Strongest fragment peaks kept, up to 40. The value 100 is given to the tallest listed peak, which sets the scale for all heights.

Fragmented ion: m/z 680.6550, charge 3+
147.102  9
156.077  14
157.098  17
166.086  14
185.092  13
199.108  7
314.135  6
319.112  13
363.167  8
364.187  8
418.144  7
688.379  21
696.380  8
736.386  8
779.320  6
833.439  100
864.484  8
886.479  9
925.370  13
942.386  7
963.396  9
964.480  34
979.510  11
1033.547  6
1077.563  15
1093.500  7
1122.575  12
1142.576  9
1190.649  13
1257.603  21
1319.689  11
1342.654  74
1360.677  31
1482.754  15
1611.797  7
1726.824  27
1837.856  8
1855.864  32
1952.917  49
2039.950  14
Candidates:
1. SPEDEYELLMPHRISSH: high, 99%
Molecular formula: C88H134N24O30S
Monoisotopic mass: 2038.9418 Da
Precursor mass error: +0.7 ppm
Matched intensity: 56%
Bonds covered: 12 of 16
Protein match: Germinal center-associated signaling and motility protein (GCSAM, Q8N6F7)
Position in protein: 143-159
Protein's organism: Homo sapiens
Precursor neutral mass: 2038.943 Da
Order not fixed by the main ion series: H12-S16
Assignments:
147.102  9 (unassigned)
156.077  14 (y1+)
157.098  17 (a2+)
166.086  14 (unassigned)
185.092  13 (b2+)
199.108  7 (unassigned)
314.135  6 (b3+)
319.112  13 (unassigned)
363.167  8 (unassigned)
364.187  8 (unassigned)
418.144  7 (unassigned)
688.379  21 (unassigned)
696.380  8 (unassigned)
736.386  8 (y6+)
779.320  6 (unassigned)
833.439  100 (y7+)
864.484  8 (unassigned)
886.479  9 (unassigned)
925.370  13 (unassigned)
942.386  7 (unassigned)
963.396  9 (b8+)
964.480  34 (y8+)
979.510  11 (unassigned)
1033.547  6 (unassigned)
1077.563  15 (y9+)
1093.500  7 (unassigned)
1122.575  12 (unassigned)
1142.576  9 (unassigned)
1190.649  13 (y10+)
1257.603  21 (unassigned)
1319.689  11 (y11+)
1342.654  74 (unassigned)
1360.677  31 (unassigned)
1482.754  15 (y12+)
1611.797  7 (y13+)
1726.824  27 (y14+)
1837.856  8 (y15-H2O+)
1855.864  32 (y15+)
1952.917  49 (y16+)
2039.950  14 (prec+)

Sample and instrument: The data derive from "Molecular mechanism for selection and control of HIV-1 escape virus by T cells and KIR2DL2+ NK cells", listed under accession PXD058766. Organisms in this study: Homo sapiens and Human immunodeficiency virus 1. The sample: strain: CD4.221-C*12:02; material: B lymphoblastoid cells; treatment: HIV-1 NL4-3 PolV472A infection; genotype: virus Pol V472A mutant; time: 3 days post infection; extract: HLA class I peptides (W6/32 immunoprecipitation); fraction: even fraction pool. Measurement was carried out with no protease digestion. Which instrument? Q Exactive HF.